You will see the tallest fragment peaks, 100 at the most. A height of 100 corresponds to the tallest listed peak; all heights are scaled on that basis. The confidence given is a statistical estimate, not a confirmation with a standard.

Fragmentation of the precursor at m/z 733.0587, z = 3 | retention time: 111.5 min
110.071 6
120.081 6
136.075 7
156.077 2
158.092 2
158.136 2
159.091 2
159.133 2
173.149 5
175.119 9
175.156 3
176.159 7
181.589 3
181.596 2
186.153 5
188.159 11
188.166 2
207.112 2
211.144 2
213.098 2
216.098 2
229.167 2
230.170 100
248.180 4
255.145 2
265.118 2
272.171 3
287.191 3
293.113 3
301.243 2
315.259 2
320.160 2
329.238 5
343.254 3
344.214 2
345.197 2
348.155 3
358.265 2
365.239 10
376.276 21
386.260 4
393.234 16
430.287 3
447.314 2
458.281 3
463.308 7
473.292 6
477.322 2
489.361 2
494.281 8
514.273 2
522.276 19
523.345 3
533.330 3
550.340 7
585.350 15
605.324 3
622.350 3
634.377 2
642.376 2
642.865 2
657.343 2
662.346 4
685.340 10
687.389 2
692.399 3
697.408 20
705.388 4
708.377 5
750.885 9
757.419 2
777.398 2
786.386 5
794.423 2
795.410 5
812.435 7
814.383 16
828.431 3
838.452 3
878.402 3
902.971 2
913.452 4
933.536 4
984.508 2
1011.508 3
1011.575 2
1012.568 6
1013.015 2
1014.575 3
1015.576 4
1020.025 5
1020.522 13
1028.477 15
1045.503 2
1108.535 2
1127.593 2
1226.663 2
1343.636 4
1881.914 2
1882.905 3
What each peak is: 376.276 = y1, 463.308 = y2, 550.340 = y3, 697.408 = y4, 812.435 = y5, 585.350 = y6(2+), 642.865 = y7(2+), 692.399 = y8(2+), 838.452 = y10(2+), 902.971 = y11(2+), 393.234 = b1, 522.276 = b2, 685.340 = b3, 814.383 = b4, 913.452 = b5, 1028.477 = b6, 750.885 = b8(2+), 358.265 = y1-18, 794.423 = y5-18, 795.410 = y5-17, 365.239 = a1, 494.281 = a2, 657.343 = a3, 786.386 = a4, 687.389 = int(VDK[+229.1629]D), 120.081 = immonium F, 136.075 = immonium Y, 230.170 = cleaved tag
Peptide call: [+229.1629]-YEYEVDK[+229.1629]DFSSK[+229.1629] [confident]
Modifications: a TMT 6/10/11-plex tag on the N-terminus, a TMT 6/10/11-plex tag on K7 and a TMT 6/10/11-plex tag on K12
Chemical formula: C92[13C]12H156N17[15N]3O31
Cleavages seen: 11 of 11
From protein: Endoplasmic reticulum-Golgi intermediate compartment protein (ERGIC2, A0A8D1HTL5)
Residues: 72-83
Organism: Sus scrofa
Observed mass: 2196.154 Da
Stretches of unproven order: none

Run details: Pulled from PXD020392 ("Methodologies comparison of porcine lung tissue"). The origin of the sample is Sus scrofa domesticus. Sample details: material: lung tissue; tmt mix: control and hydrogen sulfide inhalation lung samples; fraction: fraction 4. Digestion of the proteins employed trypsin. Spectra were recorded on Orbitrap Fusion Lumos using HCD fragmentation.